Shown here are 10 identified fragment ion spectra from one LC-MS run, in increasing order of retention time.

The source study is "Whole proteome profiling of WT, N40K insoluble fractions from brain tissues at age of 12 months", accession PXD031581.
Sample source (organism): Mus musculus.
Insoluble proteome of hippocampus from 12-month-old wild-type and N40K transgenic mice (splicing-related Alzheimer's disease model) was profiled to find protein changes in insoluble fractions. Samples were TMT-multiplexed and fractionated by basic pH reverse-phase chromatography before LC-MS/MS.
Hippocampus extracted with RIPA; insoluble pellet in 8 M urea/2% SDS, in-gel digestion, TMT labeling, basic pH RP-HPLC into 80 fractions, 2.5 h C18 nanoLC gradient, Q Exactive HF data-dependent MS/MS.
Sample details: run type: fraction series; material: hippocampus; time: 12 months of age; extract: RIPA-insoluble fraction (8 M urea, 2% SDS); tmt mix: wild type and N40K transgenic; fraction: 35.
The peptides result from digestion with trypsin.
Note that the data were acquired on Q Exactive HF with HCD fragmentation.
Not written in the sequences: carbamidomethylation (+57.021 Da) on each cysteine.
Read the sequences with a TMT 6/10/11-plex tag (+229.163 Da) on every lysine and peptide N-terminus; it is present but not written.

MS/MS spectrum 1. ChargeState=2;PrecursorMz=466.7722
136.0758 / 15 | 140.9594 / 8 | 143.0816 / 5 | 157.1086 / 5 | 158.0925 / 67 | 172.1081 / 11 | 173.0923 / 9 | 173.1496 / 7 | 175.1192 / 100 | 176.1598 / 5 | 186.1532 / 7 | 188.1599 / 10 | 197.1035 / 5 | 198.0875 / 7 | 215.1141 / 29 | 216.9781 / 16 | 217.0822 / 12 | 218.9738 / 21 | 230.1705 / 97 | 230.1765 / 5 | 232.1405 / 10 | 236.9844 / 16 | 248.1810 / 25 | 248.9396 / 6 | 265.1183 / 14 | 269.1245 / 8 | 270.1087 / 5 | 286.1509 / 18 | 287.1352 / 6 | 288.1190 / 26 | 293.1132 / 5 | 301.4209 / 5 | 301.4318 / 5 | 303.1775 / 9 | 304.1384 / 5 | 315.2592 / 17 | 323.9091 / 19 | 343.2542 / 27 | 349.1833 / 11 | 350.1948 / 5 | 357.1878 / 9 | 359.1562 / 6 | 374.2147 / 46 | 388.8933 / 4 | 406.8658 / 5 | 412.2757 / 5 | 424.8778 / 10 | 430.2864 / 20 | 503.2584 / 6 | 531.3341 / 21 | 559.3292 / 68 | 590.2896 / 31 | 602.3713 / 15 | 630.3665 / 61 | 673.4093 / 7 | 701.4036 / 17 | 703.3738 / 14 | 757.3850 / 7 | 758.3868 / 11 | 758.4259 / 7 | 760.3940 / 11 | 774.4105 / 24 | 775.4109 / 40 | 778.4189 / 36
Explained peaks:
m/z 175.12: y1 +R
m/z 232.14: y2 +G
m/z 303.18: y3 +A
m/z 374.21: y4 +A
m/z 503.26: y5 +E
m/z 590.29: y6 +S
m/z 343.25: b1 +L
m/z 430.29: b2 +S
m/z 559.33: b3 +E
m/z 630.37: b4 +A
m/z 701.40: b5 +A
m/z 758.43: b6 +G
m/z 157.11: y1-H2O
m/z 158.09: y1-NH3
m/z 215.11: y2-NH3
m/z 286.15: y3-NH3
m/z 357.19: y4-NH3
m/z 287.14: y6-NH3++
m/z 412.28: b2-H2O
m/z 315.26: a1
m/z 531.33: a3
m/z 602.37: a4
m/z 673.41: a5
m/z 143.08: int AA
m/z 217.08: int SE
m/z 270.11: int SEA-H2O
m/z 288.12: int SEA
m/z 359.16: int SEAA
m/z 230.17: tag ion
Interpretation: LSEAAGR (prob. 99%)
Matched intensity: 65%
Order taken from the database: none

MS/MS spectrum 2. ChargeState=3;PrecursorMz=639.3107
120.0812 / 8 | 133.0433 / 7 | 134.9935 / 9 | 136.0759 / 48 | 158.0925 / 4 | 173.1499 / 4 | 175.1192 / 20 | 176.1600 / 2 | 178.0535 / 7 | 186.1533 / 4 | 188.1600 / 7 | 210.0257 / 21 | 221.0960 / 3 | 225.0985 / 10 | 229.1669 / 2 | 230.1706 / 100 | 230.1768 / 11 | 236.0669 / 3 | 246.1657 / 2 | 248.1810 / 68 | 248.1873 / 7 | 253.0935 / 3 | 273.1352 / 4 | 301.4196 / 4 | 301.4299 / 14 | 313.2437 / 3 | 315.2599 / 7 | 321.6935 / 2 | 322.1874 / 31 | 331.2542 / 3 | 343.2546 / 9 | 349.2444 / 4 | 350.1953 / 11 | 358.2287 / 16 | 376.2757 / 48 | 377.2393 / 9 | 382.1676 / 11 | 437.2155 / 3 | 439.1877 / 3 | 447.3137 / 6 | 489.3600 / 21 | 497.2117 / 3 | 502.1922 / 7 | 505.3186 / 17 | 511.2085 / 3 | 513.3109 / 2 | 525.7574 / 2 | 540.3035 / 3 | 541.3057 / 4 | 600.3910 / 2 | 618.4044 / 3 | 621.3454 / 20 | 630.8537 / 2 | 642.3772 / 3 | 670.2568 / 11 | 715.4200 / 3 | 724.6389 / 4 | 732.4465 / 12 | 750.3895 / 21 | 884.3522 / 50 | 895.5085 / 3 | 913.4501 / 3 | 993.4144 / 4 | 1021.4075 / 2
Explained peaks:
m/z 376.28: y1 +K
m/z 505.32: y2 +E
m/z 642.38: y3 +H
m/z 321.69: y3++
m/z 343.25: b1 +I
m/z 621.35: b3 +YD
m/z 750.39: b4 +E
m/z 913.45: b5 +Y
m/z 315.26: a1
m/z 133.04: immonium C(cam)
m/z 136.08: immonium Y
m/z 230.17: tag ion
Interpretation: IYDEYCSNHEK (prob. 90%)
Matched intensity: 38%
Order taken from the database: Y2-D3, C6-N8

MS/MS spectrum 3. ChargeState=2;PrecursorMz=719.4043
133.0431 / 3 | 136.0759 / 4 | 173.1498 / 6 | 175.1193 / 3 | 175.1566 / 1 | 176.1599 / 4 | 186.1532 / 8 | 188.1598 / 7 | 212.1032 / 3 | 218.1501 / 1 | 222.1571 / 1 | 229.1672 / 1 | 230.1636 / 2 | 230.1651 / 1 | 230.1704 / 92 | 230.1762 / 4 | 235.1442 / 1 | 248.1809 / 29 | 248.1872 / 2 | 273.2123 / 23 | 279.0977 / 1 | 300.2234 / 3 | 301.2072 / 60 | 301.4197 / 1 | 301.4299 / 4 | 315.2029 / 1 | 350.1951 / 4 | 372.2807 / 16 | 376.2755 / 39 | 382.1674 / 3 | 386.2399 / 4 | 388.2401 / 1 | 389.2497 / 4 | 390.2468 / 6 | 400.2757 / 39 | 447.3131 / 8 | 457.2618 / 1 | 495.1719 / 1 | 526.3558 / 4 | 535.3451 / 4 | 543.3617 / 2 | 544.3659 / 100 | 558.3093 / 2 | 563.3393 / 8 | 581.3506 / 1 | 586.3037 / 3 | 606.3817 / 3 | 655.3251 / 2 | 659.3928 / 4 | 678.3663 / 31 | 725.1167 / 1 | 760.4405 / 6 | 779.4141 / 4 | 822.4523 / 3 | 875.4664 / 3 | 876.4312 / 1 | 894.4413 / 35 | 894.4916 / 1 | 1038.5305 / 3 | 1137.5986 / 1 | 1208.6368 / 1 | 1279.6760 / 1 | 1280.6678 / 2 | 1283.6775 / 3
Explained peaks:
m/z 376.28: y1 +K
m/z 447.31: y2 +A
m/z 544.37: y3 +P
m/z 659.39: y4 +D
m/z 760.44: y5 +T
m/z 875.47: y6 +D
m/z 1038.53: y7 +Y
m/z 1137.60: y8 +V
m/z 301.21: b1 +A
m/z 400.28: b2 +V
m/z 563.34: b3 +Y
m/z 678.37: b4 +D
m/z 779.41: b5 +T
m/z 894.44: b6 +D
m/z 526.36: y3-H2O
m/z 876.43: b6-H2O
m/z 273.21: a1
m/z 372.28: a2
m/z 535.35: a3
m/z 279.10: int YD
m/z 495.17: int YDTD
m/z 136.08: immonium Y
m/z 230.17: tag ion
Interpretation: AVYDTDPAK (prob. 99%)
Matched intensity: 78%
Order taken from the database: none

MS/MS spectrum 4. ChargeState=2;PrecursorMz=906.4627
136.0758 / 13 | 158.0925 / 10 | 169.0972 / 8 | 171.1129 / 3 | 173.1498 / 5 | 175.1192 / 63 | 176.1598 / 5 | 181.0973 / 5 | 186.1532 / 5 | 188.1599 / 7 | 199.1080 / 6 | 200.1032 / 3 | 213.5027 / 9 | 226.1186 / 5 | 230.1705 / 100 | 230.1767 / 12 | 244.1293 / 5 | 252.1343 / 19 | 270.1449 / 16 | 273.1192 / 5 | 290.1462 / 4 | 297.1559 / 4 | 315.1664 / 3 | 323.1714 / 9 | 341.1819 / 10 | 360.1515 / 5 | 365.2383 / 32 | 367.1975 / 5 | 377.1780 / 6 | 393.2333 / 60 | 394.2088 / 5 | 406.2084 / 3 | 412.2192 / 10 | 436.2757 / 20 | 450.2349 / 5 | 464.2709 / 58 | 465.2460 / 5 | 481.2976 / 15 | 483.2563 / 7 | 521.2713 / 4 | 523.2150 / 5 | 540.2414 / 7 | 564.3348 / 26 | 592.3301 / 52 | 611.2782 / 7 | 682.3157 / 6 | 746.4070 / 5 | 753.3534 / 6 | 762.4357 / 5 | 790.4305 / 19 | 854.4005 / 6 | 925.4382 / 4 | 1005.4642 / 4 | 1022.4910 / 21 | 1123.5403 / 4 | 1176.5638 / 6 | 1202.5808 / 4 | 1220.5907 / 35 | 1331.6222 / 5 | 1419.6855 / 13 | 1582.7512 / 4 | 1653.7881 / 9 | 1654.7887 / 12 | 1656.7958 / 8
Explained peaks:
m/z 175.12: y1 +R
m/z 290.15: y2 +D
m/z 377.18: y3 +S
m/z 540.24: y4 +Y
m/z 611.28: y5 +A
m/z 682.32: y6 +A
m/z 753.35: y7 +A
m/z 854.40: y8 +T
m/z 925.44: y9 +A
m/z 1022.49: y10 +P
m/z 1123.54: y11 +T
m/z 1220.59: y12 +P
m/z 1419.69: y14 +AQ
m/z 393.23: b1 +Y
m/z 464.27: b2 +A
m/z 592.33: b3 +Q
m/z 790.43: b5 +PT
m/z 158.09: y1-NH3
m/z 273.12: y2-NH3
m/z 360.15: y3-NH3
m/z 523.22: y4-NH3
m/z 1005.46: y10-NH3
m/z 1202.58: y12-H2O
m/z 1331.62: y13-NH3
m/z 365.24: a1
m/z 436.28: a2
m/z 564.33: a3
m/z 762.44: a5
m/z 169.10: int PA
m/z 171.11: int PT-CO
m/z 181.10: int PT-H2O
m/z 199.11: int PT
m/z 200.10: int AQ
m/z 226.12: int QP
m/z 244.13: int ATA
m/z 252.13: int TPA-H2O
m/z 270.14: int TPA
m/z 297.16: int AQP
m/z 315.17: int ATAA
m/z 341.18: int PATA
m/z 367.20: int PTPA
m/z 412.22: int PATAA
m/z 483.26: int PATAAA
m/z 136.08: immonium Y
m/z 230.17: tag ion
Interpretation: YAQPTPATAAAYSDR (prob. 99%)
Matched intensity: 84%
Order taken from the database: none

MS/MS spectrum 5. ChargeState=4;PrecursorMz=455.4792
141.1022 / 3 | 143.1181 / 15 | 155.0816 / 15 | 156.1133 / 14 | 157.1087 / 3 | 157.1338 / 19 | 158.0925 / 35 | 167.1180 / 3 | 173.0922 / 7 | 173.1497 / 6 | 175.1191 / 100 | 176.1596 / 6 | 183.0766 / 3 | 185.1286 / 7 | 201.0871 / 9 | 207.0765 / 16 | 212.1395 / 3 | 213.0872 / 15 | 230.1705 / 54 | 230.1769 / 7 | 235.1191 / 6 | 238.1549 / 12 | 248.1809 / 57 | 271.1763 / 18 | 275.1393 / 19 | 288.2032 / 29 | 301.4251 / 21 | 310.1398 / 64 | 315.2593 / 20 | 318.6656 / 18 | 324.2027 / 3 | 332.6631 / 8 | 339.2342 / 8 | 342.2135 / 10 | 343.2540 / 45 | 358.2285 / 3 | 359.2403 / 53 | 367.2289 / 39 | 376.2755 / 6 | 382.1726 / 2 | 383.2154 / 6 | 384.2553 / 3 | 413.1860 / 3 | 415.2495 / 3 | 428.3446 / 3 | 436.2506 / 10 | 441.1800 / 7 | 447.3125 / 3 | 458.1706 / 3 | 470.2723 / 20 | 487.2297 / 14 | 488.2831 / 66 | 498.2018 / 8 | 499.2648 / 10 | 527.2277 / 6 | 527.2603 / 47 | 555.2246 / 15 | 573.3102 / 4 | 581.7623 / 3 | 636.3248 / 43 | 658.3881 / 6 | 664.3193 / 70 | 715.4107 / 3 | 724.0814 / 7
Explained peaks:
m/z 175.12: y1 +R
m/z 288.20: y2 +L
m/z 359.24: y3 +A
m/z 488.28: y4 +E
m/z 658.39: y6 +GL
m/z 715.41: y7 +G
m/z 367.23: b1 +H
m/z 527.26: b2 +C
m/z 664.32: b3 +H
m/z 332.66: b3++
m/z 487.23: b6++ +PPD
m/z 157.11: y1-H2O
m/z 158.09: y1-NH3
m/z 271.18: y2-NH3
m/z 342.21: y3-NH3
m/z 470.27: y4-H2O
m/z 339.23: a1
m/z 499.26: a2
m/z 636.32: a3
m/z 157.13: int AL-CO
m/z 173.09: int EA-CO
m/z 183.08: int EA-H2O
m/z 185.13: int AL
m/z 201.09: int EA
m/z 213.09: int PD
m/z 235.12: int HP
m/z 310.14: int PPD
m/z 441.18: int PPDM
m/z 458.17: int PDMGG
m/z 498.20: int PPDMG
m/z 555.22: int PPDMGG
m/z 230.17: tag ion
Interpretation: HCHPPDMGGLEALR (prob. 99%)
Matched intensity: 70%
Order taken from the database: P4-D6, G9-L10

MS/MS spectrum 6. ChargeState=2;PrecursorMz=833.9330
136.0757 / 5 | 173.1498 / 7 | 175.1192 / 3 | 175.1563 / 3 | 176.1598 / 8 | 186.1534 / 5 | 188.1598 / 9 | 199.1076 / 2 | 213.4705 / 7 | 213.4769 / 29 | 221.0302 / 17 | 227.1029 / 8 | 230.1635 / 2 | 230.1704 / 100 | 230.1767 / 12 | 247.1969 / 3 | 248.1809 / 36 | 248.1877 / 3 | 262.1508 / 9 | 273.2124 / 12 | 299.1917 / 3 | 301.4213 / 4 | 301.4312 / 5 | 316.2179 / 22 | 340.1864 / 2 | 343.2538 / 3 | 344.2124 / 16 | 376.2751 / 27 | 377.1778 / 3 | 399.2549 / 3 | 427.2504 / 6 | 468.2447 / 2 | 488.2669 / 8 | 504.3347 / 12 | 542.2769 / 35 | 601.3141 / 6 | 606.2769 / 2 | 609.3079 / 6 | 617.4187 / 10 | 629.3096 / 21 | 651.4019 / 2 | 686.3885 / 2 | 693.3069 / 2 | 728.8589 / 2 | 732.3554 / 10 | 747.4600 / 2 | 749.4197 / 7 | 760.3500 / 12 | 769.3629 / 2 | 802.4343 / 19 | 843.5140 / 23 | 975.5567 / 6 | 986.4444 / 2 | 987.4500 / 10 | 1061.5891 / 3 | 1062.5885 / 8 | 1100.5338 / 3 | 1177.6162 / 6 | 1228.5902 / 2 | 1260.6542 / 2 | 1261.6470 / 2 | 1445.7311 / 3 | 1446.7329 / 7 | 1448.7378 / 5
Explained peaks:
m/z 376.28: y1 +K
m/z 504.33: y2 +Q
m/z 617.42: y3 +L
m/z 843.51: y5 +PE
m/z 1061.59: y7 +SM
m/z 344.21: b1 +N
m/z 606.28: b3 +M[Oxidation]D
m/z 693.31: b4 +S
m/z 427.25: b2-CH4SO
m/z 542.28: b3-CH4SO
m/z 629.31: b4-CH4SO
m/z 760.35: b5-CH4SO
m/z 986.44: b7-CH4SO
m/z 316.22: a1
m/z 230.17: tag ion
Interpretation: NM[Oxidation]DSMPELQK (prob. 99%)
Matched intensity: 47%
Order taken from the database: M2-D3, P6-E7

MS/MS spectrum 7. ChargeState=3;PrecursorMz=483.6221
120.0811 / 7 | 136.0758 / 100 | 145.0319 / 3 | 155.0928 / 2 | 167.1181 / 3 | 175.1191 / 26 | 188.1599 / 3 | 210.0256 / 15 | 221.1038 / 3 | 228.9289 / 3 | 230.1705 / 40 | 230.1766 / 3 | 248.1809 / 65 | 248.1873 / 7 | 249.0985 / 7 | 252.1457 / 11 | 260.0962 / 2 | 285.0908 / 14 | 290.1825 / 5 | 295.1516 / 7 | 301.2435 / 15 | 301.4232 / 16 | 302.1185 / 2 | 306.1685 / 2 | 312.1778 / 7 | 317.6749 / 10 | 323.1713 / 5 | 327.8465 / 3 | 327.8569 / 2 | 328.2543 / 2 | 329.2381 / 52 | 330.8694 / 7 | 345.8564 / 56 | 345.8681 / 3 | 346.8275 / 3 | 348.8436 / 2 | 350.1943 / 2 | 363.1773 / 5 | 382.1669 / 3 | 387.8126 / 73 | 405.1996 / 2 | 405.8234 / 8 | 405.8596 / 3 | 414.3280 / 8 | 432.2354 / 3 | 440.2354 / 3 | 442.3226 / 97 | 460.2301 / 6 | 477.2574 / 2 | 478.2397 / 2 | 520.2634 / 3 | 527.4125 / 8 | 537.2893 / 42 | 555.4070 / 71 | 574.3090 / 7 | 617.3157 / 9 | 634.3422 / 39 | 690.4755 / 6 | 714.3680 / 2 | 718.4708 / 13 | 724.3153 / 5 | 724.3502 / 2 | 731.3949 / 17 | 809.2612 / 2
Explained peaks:
m/z 175.12: y1 +R
m/z 312.18: y2 +H
m/z 440.24: y3 +Q
m/z 537.29: y4 +P
m/z 634.34: y5 +P
m/z 317.67: y5++
m/z 731.39: y6 +P
m/z 329.24: b1 +V
m/z 442.32: b2 +L
m/z 555.41: b3 +L
m/z 718.47: b4 +Y
m/z 295.15: y2-NH3
m/z 520.26: y4-NH3
m/z 617.32: y5-NH3
m/z 714.37: y6-NH3
m/z 301.24: a1
m/z 414.33: a2
m/z 527.41: a3
m/z 690.48: a4
m/z 323.17: int PPQ
m/z 363.18: int PQH
m/z 460.23: int PPQH
m/z 136.08: immonium Y
m/z 230.17: tag ion
Interpretation: VLLYPPPQHR (prob. 90%)
Matched intensity: 62%
Order taken from the database: none

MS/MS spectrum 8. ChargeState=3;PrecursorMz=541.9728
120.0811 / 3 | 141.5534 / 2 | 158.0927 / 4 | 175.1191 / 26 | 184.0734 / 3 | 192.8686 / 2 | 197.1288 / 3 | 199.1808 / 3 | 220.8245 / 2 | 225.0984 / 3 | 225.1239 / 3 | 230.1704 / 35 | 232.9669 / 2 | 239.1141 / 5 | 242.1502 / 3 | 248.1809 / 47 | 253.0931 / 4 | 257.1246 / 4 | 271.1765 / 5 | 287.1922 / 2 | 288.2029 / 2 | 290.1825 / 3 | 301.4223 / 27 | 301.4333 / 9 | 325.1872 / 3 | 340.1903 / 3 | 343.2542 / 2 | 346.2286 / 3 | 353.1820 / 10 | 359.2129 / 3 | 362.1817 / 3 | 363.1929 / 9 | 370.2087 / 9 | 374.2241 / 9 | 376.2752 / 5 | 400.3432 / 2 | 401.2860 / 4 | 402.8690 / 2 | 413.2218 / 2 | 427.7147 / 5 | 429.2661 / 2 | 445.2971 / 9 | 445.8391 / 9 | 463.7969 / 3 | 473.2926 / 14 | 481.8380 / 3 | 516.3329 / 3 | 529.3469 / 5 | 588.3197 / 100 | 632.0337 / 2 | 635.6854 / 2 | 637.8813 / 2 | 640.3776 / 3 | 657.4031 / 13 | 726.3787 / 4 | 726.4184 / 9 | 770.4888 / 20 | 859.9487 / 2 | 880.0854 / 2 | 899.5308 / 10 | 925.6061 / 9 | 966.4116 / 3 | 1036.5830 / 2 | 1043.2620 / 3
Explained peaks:
m/z 175.12: y1 +R
m/z 288.20: y2 +I
m/z 401.29: y3 +I
m/z 529.35: y4 +Q
m/z 657.40: y5 +Q
m/z 770.49: y6 +L
m/z 899.53: y7 +E
m/z 1036.58: y8 +H
m/z 287.19: b1 +G
m/z 374.22: b2 +S
m/z 473.29: b3 +V
m/z 588.32: b4 +D
m/z 363.19: b5++ +H
m/z 427.71: b6++ +E
m/z 158.09: y1-NH3
m/z 271.18: y2-NH3
m/z 640.38: y5-NH3
m/z 346.23: a2
m/z 445.30: a3
m/z 225.10: int DH-CO
m/z 242.15: int LQ
m/z 253.09: int DH
m/z 257.12: int QQ
m/z 370.21: int LQQ
m/z 230.17: tag ion
Interpretation: GSVDHELQQIIR (prob. 99%)
Matched intensity: 59%
Order taken from the database: none

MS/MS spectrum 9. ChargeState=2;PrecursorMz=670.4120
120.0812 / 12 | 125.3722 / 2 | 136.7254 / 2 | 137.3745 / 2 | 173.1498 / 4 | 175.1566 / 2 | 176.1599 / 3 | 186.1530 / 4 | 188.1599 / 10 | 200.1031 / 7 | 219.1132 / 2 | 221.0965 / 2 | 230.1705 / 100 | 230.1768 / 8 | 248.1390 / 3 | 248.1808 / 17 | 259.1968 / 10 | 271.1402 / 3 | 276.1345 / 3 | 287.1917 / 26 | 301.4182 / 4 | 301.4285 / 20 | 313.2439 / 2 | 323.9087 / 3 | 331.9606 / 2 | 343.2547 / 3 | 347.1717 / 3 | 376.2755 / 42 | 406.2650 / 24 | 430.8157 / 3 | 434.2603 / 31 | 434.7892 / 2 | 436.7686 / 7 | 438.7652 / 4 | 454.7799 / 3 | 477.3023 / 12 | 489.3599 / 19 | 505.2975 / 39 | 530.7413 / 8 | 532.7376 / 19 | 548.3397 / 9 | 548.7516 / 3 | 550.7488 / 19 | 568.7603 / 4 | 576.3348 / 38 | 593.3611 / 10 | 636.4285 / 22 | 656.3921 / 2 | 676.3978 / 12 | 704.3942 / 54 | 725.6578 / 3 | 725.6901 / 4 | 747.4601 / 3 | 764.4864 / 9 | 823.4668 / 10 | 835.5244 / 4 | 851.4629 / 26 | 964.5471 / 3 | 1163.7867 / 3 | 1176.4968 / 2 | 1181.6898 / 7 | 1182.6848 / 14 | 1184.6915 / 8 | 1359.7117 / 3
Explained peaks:
m/z 376.28: y1 +K
m/z 489.36: y2 +I
m/z 636.43: y3 +F
m/z 764.49: y4 +Q
m/z 835.52: y5 +A
m/z 287.19: b1 +G
m/z 434.26: b2 +F
m/z 505.30: b3 +A
m/z 576.33: b4 +A
m/z 704.39: b5 +Q
m/z 851.46: b6 +F
m/z 964.55: b7 +I
m/z 747.46: y4-NH3
m/z 259.20: a1
m/z 406.27: a2
m/z 477.30: a3
m/z 548.34: a4
m/z 676.40: a5
m/z 823.47: a6
m/z 200.10: int AQ
m/z 219.11: int FA
m/z 248.14: int QF-CO
m/z 271.14: int AAQ
m/z 276.13: int QF
m/z 347.17: int AQF
m/z 120.08: immonium F
m/z 230.17: tag ion
Interpretation: GFAAQFIK (prob. 99%)
Matched intensity: 71%
Order taken from the database: none

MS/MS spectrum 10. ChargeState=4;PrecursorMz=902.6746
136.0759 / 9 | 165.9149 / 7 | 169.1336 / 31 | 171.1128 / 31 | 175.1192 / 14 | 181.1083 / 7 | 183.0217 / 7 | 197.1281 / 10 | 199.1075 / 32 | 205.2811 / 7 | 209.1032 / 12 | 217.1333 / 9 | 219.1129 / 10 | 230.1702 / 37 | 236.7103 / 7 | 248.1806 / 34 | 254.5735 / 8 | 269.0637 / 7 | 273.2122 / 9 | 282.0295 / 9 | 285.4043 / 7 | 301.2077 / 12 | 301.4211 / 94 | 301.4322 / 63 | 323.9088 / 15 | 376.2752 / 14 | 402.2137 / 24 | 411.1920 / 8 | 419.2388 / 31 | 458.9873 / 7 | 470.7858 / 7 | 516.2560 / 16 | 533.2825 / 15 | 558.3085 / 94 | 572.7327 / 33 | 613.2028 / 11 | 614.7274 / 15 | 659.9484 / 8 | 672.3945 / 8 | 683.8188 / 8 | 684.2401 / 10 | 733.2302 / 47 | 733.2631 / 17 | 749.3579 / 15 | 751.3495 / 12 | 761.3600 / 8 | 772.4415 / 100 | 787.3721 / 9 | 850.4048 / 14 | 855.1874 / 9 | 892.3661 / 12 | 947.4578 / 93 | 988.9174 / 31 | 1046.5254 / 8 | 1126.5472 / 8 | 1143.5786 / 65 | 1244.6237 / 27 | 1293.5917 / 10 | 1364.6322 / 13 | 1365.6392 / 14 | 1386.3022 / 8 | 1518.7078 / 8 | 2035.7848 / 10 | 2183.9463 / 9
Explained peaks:
m/z 175.12: y1 +R
m/z 419.24: y3 +PF
m/z 533.28: y4 +N
m/z 749.36: y6 +SE
m/z 850.40: y7 +T
m/z 947.46: y8 +P
m/z 1046.53: y9 +V
m/z 1143.58: y10 +P
m/z 1244.62: y11 +T
m/z 301.21: b1 +A
m/z 558.31: b4 +AAD
m/z 402.21: y3-NH3
m/z 516.26: y4-NH3
m/z 1126.55: y10-NH3
m/z 1293.59: b10-CH4SO
m/z 1364.63: b11-CH4SO
m/z 273.21: a1
m/z 136.08: immonium Y
m/z 230.17: tag ion
m/z 1365.64: b11-CH4SO 13C
Interpretation: AAADLM[Oxidation]TYCDAHACEDPLITPVPTSENPFR (prob. 90%)
Matched intensity: 39%
Order taken from the database: A2-D4, L5-I19, S25-E26, P28-F29